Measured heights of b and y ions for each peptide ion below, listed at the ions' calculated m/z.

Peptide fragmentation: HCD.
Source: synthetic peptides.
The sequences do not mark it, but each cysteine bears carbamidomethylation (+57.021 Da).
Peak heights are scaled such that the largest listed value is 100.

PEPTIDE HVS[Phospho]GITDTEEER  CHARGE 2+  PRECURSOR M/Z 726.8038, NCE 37
m/z 175.119 intensidad 26 <y1+>;
m/z 237.135 intensidad 100 <b2+>;
m/z 304.162 intensidad 26 <y2+>;
m/z 433.204 intensidad 9 <y3+>;
m/z 562.247 intensidad 3 <y4+>;
m/z 574.238 intensidad 4 <b5+>;
m/z 663.294 intensidad 51 <y5+>;
m/z 778.321 intensidad 9 <y6+>;
m/z 879.369 intensidad 26 <y7+>;
m/z 992.453 intensidad 5 <y8+>;
m/z 1049.475 intensidad 50 <y9+>;
m/z 1216.473 intensidad 5 <y10+>

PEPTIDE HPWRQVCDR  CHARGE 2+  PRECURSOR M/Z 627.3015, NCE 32
m/z 175.119 intensidad 100 <y1+>;
m/z 235.119 intensidad 28 <b2+>;
m/z 290.146 intensidad 4 <y2+>;
m/z 421.198 intensidad 2 <b3+>;
m/z 450.177 intensidad 2 <y3+>;
m/z 482.732 intensidad 2 <b7++>;
m/z 510.246 intensidad 12 <y7++>;
m/z 540.246 intensidad 5 <b8++>;
m/z 549.245 intensidad 8 <y4+>;
m/z 558.772 intensidad 41 <y8++>;
m/z 677.304 intensidad 12 <y5+>;
m/z 833.405 intensidad 3 <y6+>;
m/z 1019.484 intensidad 3 <y7+>;
m/z 1079.484 intensidad 53 <b8+>

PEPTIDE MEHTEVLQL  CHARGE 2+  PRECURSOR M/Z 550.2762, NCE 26
m/z 132.102 intensidad 20 <y1+>;
m/z 260.160 intensidad 20 <y2+>;
m/z 364.158 intensidad 6 <b6++>;
m/z 373.245 intensidad 3 <y3+>;
m/z 398.149 intensidad 4 <b3+>;
m/z 420.700 intensidad 14 <b7++>;
m/z 484.729 intensidad 11 <b8++>;
m/z 499.197 intensidad 4 <b4+>;
m/z 628.240 intensidad 21 <b5+>;
m/z 727.308 intensidad 100 <b6+>;
m/z 840.392 intensidad 71 <b7+>;
m/z 968.451 intensidad 24 <b8+>

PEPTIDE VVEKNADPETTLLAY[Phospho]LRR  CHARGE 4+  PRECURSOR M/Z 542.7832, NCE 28
m/z 175.119 intensidad 4 <y1+>;
m/z 199.144 intensidad 18 <b2+>;
m/z 378.698 intensidad 8 <b7++>;
m/z 427.224 intensidad 3 <b8++>;
m/z 436.231 intensidad 13 <y6++>;
m/z 471.581 intensidad 53 <y11+++>;
m/z 492.773 intensidad 13 <y7++>;
m/z 543.297 intensidad 28 <y8++>;
m/z 570.325 intensidad 3 <b5+>;
m/z 593.821 intensidad 48 <y9++>;
m/z 614.315 intensidad 13 <y15+++>;
m/z 649.335 intensidad 9 <b12++>;
m/z 657.330 intensidad 23 <y16+++>;
m/z 658.342 intensidad 21 <y10++>;
m/z 687.334 intensidad 9 <y4+>;
m/z 690.352 intensidad 17 <y17+++>;
m/z 706.869 intensidad 100 <y11++>;
m/z 756.389 intensidad 26 <b7+>;
m/z 758.371 intensidad 15 <y5+>;
m/z 764.382 intensidad 4 <y12++>;
m/z 799.901 intensidad 9 <y13++>;
m/z 856.922 intensidad 19 <y14++>;
m/z 871.455 intensidad 14 <y6+>;
m/z 982.484 intensidad 4 <b9+>

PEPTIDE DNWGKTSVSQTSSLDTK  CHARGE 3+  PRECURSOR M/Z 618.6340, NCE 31
m/z 147.113 intensidad 16 <y1+>;
m/z 230.077 intensidad 49 <b2+>;
m/z 248.160 intensidad 64 <y2+>;
m/z 363.187 intensidad 16 <y3+>;
m/z 376.195 intensidad 2 <y7++>;
m/z 416.156 intensidad 11 <b3+>;
m/z 473.178 intensidad 8 <b4+>;
m/z 476.271 intensidad 13 <y4+>;
m/z 488.230 intensidad 3 <b9++>;
m/z 563.304 intensidad 28 <y5+>;
m/z 601.273 intensidad 13 <b5+>;
m/z 650.336 intensidad 70 <y6+>;
m/z 691.362 intensidad 6 <y13++>;
m/z 702.321 intensidad 8 <b6+>;
m/z 719.873 intensidad 31 <y14++>;
m/z 751.383 intensidad 100 <y7+>;
m/z 789.353 intensidad 20 <b7+>;
m/z 812.912 intensidad 23 <y15++>;
m/z 854.395 intensidad 3 <b16++>;
m/z 879.442 intensidad 18 <y8+>;
m/z 888.421 intensidad 13 <b8+>;
m/z 966.474 intensidad 36 <y9+>;
m/z 975.453 intensidad 9 <b9+>;
m/z 1103.512 intensidad 3 <b10+>;
m/z 1152.574 intensidad 7 <y11+>

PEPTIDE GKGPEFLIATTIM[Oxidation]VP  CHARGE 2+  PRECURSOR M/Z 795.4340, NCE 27
m/z 116.071 intensidad 55 <y1+>;
m/z 186.124 intensidad 13 <b2+>;
m/z 215.139 intensidad 56 <y2+>;
m/z 362.174 intensidad 34 <y3+>;
m/z 469.241 intensidad 11 <b5+>;
m/z 614.850 intensidad 25 <b12++>;
m/z 616.309 intensidad 29 <b6+>;
m/z 688.368 intensidad 100 <b13++>;
m/z 729.393 intensidad 63 <b7+>;
m/z 737.902 intensidad 46 <b14++>;
m/z 842.477 intensidad 63 <b8+>;
m/z 913.514 intensidad 27 <b9+>;
m/z 1014.562 intensidad 24 <b10+>;
m/z 1115.609 intensidad 31 <b11+>;
m/z 1228.694 intensidad 47 <b12+>;
m/z 1375.729 intensidad 49 <b13+>;
m/z 1474.797 intensidad 14 <b14+>

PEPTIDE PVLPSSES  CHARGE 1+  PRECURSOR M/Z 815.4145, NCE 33
m/z 197.128 intensidad 30 <b2+>;
m/z 310.213 intensidad 12 <b3+>;
m/z 322.124 intensidad 7 <y3+>;
m/z 407.265 intensidad 3 <b4+>;
m/z 409.157 intensidad 5 <y4+>;
m/z 506.209 intensidad 100 <y5+>;
m/z 619.293 intensidad 20 <y6+>;
m/z 710.372 intensidad 3 <b7+>

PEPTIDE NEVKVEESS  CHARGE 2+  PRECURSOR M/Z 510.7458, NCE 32
m/z 106.050 intensidad 100 <y1+>;
m/z 193.082 intensidad 82 <y2+>;
m/z 244.093 intensidad 92 <b2+>;
m/z 343.161 intensidad 45 <b3+>;
m/z 570.325 intensidad 20 <b5+>;
m/z 678.330 intensidad 60 <y6+>;
m/z 699.367 intensidad 17 <b6+>;
m/z 777.399 intensidad 86 <y7+>;
m/z 828.410 intensidad 25 <b7+>;
m/z 906.441 intensidad 7 <y8+>

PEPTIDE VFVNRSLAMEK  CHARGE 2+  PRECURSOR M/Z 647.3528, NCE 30
m/z 147.113 intensidad 77 <y1+>;
m/z 247.144 intensidad 45 <b2+>;
m/z 276.155 intensidad 47 <y2+>;
m/z 407.196 intensidad 39 <y3+>;
m/z 444.259 intensidad 11 <b8++>;
m/z 460.255 intensidad 3 <b4+>;
m/z 474.750 intensidad 2 <y8++>;
m/z 478.233 intensidad 23 <y4+>;
m/z 524.284 intensidad 27 <y9++>;
m/z 574.300 intensidad 2 <b10++>;
m/z 591.317 intensidad 3 <y5+>;
m/z 597.819 intensidad 60 <y10++>;
m/z 616.357 intensidad 9 <b5+>;
m/z 678.349 intensidad 9 <y6+>;
m/z 703.389 intensidad 10 <b6+>;
m/z 816.473 intensidad 31 <b7+>;
m/z 834.450 intensidad 2 <y7+>;
m/z 887.510 intensidad 82 <b8+>;
m/z 948.493 intensidad 27 <y8+>;
m/z 1018.550 intensidad 97 <b9+>;
m/z 1047.562 intensidad 57 <y9+>;
m/z 1147.593 intensidad 100 <b10+>;
m/z 1194.630 intensidad 10 <y10+>